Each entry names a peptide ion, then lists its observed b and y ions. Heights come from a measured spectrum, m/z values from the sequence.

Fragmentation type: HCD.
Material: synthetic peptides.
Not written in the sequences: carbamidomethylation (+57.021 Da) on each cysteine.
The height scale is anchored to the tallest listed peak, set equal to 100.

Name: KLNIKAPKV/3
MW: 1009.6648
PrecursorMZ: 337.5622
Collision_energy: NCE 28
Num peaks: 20
118.086 64 y1
172.121 6 y3²⁺
207.639 3 y4²⁺
242.186 17 b2
246.181 47 y2
334.726 3 b6²⁺
343.234 100 y3
356.229 28 b3
383.253 17 b7²⁺
385.250 14 y7²⁺
414.271 72 y4
441.792 39 y8²⁺
447.300 11 b8²⁺
469.313 28 b4
542.366 31 y5
597.408 6 b5
655.450 17 y6
668.445 11 b6
765.498 6 b7
769.493 11 y7

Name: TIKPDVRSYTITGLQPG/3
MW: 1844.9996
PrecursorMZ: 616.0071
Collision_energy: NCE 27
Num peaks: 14
173.092 100 y2
215.139 4 b2
301.151 2 y3
343.234 1 b3
555.314 2 b5
581.317 5 b10²⁺
637.859 5 b11²⁺
688.383 6 b12²⁺
716.893 33 b13²⁺
773.435 20 b14²⁺
837.465 36 b15²⁺
1274.710 2 b11
1432.779 1 b13
1545.864 3 b14

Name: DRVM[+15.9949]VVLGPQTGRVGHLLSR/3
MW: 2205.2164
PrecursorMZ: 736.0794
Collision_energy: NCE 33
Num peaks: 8
175.119 100 y1
272.135 17 b2
682.399 33 y6
689.389 50 y13²⁺
745.931 50 y14²⁺
781.468 33 y7
795.465 50 y15²⁺
845.000 33 y16²⁺

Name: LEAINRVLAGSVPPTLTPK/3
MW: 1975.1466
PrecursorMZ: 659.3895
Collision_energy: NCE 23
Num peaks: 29
243.134 13 b2
244.166 2 y2
314.171 3 b3
349.203 1 b6²⁺
377.229 51 y7²⁺
398.737 4 b7²⁺
426.763 2 y8²⁺
427.255 2 b4
455.279 6 b8²⁺
490.798 5 b9²⁺
519.309 4 b10²⁺
562.825 14 b11²⁺
612.359 4 b12²⁺
656.398 6 y6
753.451 100 y7
775.457 6 y15²⁺
796.468 5 b7
831.999 5 y16²⁺
852.519 3 y8
867.517 28 y17²⁺
909.552 5 b8
932.039 4 y18²⁺
939.551 3 y9
980.589 3 b9
996.572 7 y10
1037.610 1 b10
1067.609 5 y11
1124.642 7 b11
1223.711 14 b12

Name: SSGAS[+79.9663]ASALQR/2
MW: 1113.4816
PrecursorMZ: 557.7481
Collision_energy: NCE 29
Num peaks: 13
175.071 21 b2
175.119 19 y1
232.093 25 b3
303.130 8 b4
303.178 23 y2
416.262 24 y3
470.716 4 y9²⁺
487.299 40 y4
514.232 9 y10²⁺
574.331 100 y5
645.368 34 y6
812.366 35 y7
940.425 14 y9

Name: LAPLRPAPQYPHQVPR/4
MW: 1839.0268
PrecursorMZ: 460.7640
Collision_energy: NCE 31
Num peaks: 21
175.119 3 y1
185.128 17 b2
272.172 8 y2
318.682 15 y5²⁺
367.209 29 y6²⁺
371.240 9 y3
374.533 2 y9³⁺
448.741 5 y7²⁺
482.597 4 y12³⁺
499.299 27 y4
520.292 20 y13³⁺
552.642 100 y14³⁺
561.296 10 y9²⁺
576.322 16 y15³⁺
636.358 18 y5
645.341 3 y11²⁺
723.392 2 y12²⁺
733.410 45 y6
735.404 3 b13²⁺
779.934 2 y13²⁺
896.474 9 y7

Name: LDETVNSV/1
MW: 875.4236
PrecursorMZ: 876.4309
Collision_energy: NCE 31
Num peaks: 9
205.118 18 y2
229.118 100 b2
319.161 21 y3
358.161 69 b3
418.230 5 y4
459.209 89 b4
558.277 23 b5
672.320 7 b6
759.352 8 b7

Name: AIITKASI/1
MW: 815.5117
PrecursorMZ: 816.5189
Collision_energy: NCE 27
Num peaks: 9
185.128 20 b2
298.213 35 b3
399.260 51 b4
418.266 33 y4
519.314 49 y5
527.355 28 b5
598.392 100 b6
632.398 18 y6
685.424 42 b7